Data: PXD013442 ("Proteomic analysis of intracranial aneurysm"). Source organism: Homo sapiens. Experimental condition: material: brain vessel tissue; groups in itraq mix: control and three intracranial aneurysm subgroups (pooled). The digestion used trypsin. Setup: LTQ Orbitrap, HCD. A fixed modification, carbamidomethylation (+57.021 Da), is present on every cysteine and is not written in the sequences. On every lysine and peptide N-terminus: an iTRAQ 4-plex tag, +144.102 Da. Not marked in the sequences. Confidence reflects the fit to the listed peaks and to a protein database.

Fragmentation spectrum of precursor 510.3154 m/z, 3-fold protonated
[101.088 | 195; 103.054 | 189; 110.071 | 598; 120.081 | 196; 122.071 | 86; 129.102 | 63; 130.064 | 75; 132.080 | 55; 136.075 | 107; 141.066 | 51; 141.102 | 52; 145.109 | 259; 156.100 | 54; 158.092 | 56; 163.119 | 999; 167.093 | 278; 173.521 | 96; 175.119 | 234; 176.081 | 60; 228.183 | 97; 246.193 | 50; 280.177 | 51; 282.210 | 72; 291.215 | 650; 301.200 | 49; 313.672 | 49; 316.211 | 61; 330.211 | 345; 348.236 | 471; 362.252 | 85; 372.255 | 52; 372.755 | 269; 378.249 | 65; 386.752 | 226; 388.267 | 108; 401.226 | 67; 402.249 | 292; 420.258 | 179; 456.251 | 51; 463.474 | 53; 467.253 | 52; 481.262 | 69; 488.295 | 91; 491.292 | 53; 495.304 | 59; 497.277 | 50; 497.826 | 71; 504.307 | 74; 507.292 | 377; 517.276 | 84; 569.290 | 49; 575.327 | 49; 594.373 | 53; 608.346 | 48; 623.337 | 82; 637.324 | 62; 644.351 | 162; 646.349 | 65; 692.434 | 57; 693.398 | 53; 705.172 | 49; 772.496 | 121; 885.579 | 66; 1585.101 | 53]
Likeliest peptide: KQNLLHSEK
Assignment confidence: very likely
Calculated monoisotopic mass: 1527.9098 Da; Mass error: +9.5 ppm; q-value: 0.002; From protein: Protein phosphatase 1 regulatory subunit 12A (PPP1R12A, O14974); Position in protein: 286-294; Organism: Homo sapiens; Measured neutral mass: 1527.924 Da
Fragment ions: H immonium (110.071); tag ion (145.109); y1 (291.215); y4-H2O++ (313.672); b3++ (330.211); b4++ (386.752); y2-H2O (402.249); y2 (420.258); p-H2O+++ (504.307); y3 (507.292); y4 (644.351); b4 (772.496); b5 (885.579)